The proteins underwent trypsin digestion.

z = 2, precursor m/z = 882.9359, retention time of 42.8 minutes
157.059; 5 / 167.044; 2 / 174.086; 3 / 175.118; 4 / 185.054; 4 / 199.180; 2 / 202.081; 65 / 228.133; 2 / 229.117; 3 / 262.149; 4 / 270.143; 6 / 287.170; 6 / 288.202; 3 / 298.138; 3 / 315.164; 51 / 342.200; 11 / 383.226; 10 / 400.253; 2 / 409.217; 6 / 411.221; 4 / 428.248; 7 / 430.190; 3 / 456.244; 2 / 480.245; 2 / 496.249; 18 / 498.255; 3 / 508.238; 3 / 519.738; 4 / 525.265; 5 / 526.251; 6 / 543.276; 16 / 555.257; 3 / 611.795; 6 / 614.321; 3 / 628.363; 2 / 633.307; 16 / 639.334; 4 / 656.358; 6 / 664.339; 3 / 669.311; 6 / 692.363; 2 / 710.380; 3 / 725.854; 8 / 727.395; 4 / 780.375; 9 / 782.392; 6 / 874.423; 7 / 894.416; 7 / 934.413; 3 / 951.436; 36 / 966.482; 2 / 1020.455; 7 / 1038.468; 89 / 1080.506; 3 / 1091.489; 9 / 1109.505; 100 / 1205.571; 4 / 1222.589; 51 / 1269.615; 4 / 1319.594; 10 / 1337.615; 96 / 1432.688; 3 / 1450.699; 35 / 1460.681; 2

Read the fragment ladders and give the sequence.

The neutral mass calculated from the precursor m/z 882.9359 and charge 2+ is 1763.857 Da.

y ions: C-terminus first, starting mass water plus a proton (19.018):
y1 175.118: +156.100 = R
y2 262.149: +87.031 = S
y3 409.217: +147.068 = F
y4 496.249: +87.032 = S
y5 633.307: +137.058 = H
y6 780.375: +147.068 = F
y7 894.416: +114.041 = N
y8 951.436: +57.020 = G
y9 1038.468: +87.032 = S
y10 1109.505: +71.037 = A
y11 1222.589: +113.084 = L/I
y12 1337.615: +115.026 = D
y13 1450.699: +113.084 = L/I
The whole peptide (MH+) lies 314.17 above the last y ion, matching a gap that may be K + W (this step gives no order)

b series, N-terminal end first, starting from the mass of a proton (1.007):
b2 202.081: +201.074 = a gap that may be N + S (this step gives no order)
b3 315.164: +113.083 = L/I
b4 428.248: +113.084 = L/I
b5 543.276: +115.028 = D
b6 656.358: +113.082 = L/I
b7 727.395: +71.037 = A
b ion 1269.615: +542.220 = a stretch that the mass alone does not identify

Reading, N- to C-terminus: {201.074}LLDLASGNFHSFSR (unresolved stretches are given as masses). I and L are not distinguished.

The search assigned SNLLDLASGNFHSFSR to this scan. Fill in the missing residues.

The gap of 201.074 is SN, calculated 201.075.
The peptide's calculated mass is 1763.859 Da.

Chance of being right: 0.99
Annotated peaks:
- 175.12: y(1)+
- 262.15: y(2)+
- 409.22: y(3)+
- 496.25: y(4)+
- 633.31: y(5)+
- 780.38: y(6)+
- 894.42: y(7)+
- 951.44: y(8)+
- 1038.47: y(9)+
- 519.74: y(9)++
- 1109.51: y(10)+
- 555.26: y(10)++
- 1222.59: y(11)+
- 611.80: y(11)++
- 1337.62: y(12)+
- 669.31: y(12)++
- 1450.70: y(13)+
- 725.85: y(13)++
- 782.39: y(14)++
- 202.08: b(2)+
- 315.16: b(3)+
- 428.25: b(4)+
- 543.28: b(5)+
- 656.36: b(6)+
- 727.40: b(7)+
- 1269.62: b(12)+
- 934.41: y(8)-NH3+
- 1020.46: y(9)-H2O+
- 1091.49: y(10)-H2O+
- 1205.57: y(11)-NH3+
- 1319.59: y(12)-H2O+
- 1432.69: y(13)-H2O+
- 185.05: b(2)-NH3+
- 298.14: b(3)-NH3+
- 411.22: b(4)-NH3+
- 525.27: b(5)-H2O+
- 526.25: b(5)-NH3+
- 639.33: b(6)-NH3+
- 174.09: a(2)+
- 287.17: a(3)+
- 400.25: a(4)+
- 628.36: a(6)+
- 874.42: p-NH3++
- 228.13: int. NL
- 229.12: int. LD
- 342.20: int. LLD
- 456.24: int. NLLD